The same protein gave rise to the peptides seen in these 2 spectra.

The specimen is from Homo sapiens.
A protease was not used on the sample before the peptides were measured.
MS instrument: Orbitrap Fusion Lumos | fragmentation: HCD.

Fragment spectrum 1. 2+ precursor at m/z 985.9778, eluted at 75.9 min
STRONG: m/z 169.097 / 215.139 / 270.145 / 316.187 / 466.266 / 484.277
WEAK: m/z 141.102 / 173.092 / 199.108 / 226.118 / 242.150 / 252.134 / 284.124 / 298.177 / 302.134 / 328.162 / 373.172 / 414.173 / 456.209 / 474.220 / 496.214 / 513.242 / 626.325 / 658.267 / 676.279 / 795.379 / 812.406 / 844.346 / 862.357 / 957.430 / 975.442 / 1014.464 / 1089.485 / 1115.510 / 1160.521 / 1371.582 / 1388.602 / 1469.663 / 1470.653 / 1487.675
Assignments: 215.139 is y2, 484.277 is y5, 270.145 is internal PAT, 316.187 is y3, 169.097 is internal PA, 466.266 is y5-H2O, 1160.521 is b11, 862.357 is b8, 1487.675 is b14, 1470.653 is b14-NH3, 975.442 is b9, 957.430 is b9-H2O, 298.177 is y3-H2O, 844.346 is b8-H2O, 284.124 is b3-H2O, 676.279 is b7, 302.134 is b3, 173.092 is b2, 252.134 is internal PAT-H2O, 1089.485 is b10, 658.267 is b7-H2O, 199.108 is internal TP, 141.102 is internal PA-CO, 1371.582 is b13-NH3, 1469.663 is b14-H2O, 474.220 is b5, 373.172 is b4, 456.209 is b5-H2O, 414.173 is internal NANN, 328.162 is internal NNV, 1388.602 is b13
Peptide candidates:
1) ATEATSDWLNANNVPATPV (almost certain)

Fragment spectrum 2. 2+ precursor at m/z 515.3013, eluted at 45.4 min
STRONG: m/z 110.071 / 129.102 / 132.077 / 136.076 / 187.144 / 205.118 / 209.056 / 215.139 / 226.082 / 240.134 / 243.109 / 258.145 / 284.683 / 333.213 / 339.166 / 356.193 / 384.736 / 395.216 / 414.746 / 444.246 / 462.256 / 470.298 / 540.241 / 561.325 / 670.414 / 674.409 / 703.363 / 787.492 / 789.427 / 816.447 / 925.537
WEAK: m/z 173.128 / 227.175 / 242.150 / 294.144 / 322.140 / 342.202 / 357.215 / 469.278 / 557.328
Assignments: 243.109 is b2, 674.409 is y6, 787.492 is y7, 356.193 is b3, 240.134 is internal EK-H2O, 226.082 is b2-NH3, 561.325 is y5, 462.256 is y4, 333.213 is y3, 470.298 is internal LVEK, 258.145 is internal EK, 444.246 is y4-H2O, 339.166 is b3-NH3, 205.118 is y2, 357.215 is internal VEK, 469.278 is b4, 342.202 is internal LVE, 242.150 is internal QI, 227.175 is internal IL
Peptide candidates:
1) NQILVEKSV (almost certain)

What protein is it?
Carbamoyl-phosphate synthase [ammonia], mitochondrial (CPS1, P31327).

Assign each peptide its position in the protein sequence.
NQILVEKSV (618-626), ATEATSDWLNANNVPATPV (1390-1408).

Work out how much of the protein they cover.
28 of 1500 residues (2%).